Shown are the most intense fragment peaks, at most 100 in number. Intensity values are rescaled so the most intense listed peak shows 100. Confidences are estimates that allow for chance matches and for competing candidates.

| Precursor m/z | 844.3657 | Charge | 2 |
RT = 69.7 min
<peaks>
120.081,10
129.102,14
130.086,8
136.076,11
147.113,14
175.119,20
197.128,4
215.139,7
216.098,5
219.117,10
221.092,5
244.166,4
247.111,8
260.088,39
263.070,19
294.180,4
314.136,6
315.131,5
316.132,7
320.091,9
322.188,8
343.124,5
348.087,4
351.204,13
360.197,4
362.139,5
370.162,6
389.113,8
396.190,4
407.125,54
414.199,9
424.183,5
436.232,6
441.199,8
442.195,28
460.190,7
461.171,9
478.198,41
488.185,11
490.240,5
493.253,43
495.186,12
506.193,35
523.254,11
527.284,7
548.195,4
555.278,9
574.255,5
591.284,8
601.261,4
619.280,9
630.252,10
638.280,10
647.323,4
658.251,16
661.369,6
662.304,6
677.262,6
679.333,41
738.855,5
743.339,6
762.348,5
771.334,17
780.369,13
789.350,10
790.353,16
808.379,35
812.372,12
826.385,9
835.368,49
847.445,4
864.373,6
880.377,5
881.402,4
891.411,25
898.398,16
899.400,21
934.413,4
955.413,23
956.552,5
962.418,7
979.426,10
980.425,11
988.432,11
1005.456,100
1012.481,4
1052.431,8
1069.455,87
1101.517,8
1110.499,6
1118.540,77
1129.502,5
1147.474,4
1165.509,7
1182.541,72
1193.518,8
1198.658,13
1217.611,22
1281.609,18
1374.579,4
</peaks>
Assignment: SGDM[+15.9949]VINM[+15.9949]EWGNFR
How sure: firm
PTMs: oxidation on M4 and oxidation on M8
Calculated mass: 1686.7130 Da
Precursor mass error: +2.3 ppm
Cleavages seen: 11 of 13
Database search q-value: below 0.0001
Taxon: Pisum sativum
Stretches of unproven order: S1-D3
Ions assigned:
imm. F: 120.081
y1: 175.119
M[+15.9949]V-CO internal: 219.117
M[+15.9949]V internal: 247.111
b3: 260.088
DM[+15.9949] internal: 263.070
EW internal: 316.132
GDM[+15.9949] internal: 320.091
y2: 322.188
b4-CH4SO: 343.124
M[+15.9949]VI internal: 360.197
DM[+15.9949]V internal: 362.139
b4-H2O: 389.113
b4: 407.125
y3: 436.232
b5-CH4SO: 442.195
a5: 478.198
b5-H2O: 488.185
y4: 493.253
b5: 506.193
b6-CH4SO: 555.278
a6: 591.284
b6-H2O: 601.261
b6: 619.280
y5-NH3: 662.304
y5: 679.333
y6: 808.379
prec-CH4SO 2+: 812.372
prec-H2O 2+: 835.368
y7-CH4SO: 891.411
y7: 955.413
y8-CH4SO: 1005.456
y8-NH3: 1052.431
y8: 1069.455
y9-CH4SO: 1118.540
y9-NH3: 1165.509
y9: 1182.541
y10-CH4SO: 1217.611
y10: 1281.609

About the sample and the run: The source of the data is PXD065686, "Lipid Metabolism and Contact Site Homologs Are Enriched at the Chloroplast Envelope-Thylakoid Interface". Derived from Lathyrus oleraceus. Digestion was done with trypsin. Data acquired on Orbitrap Eclipse.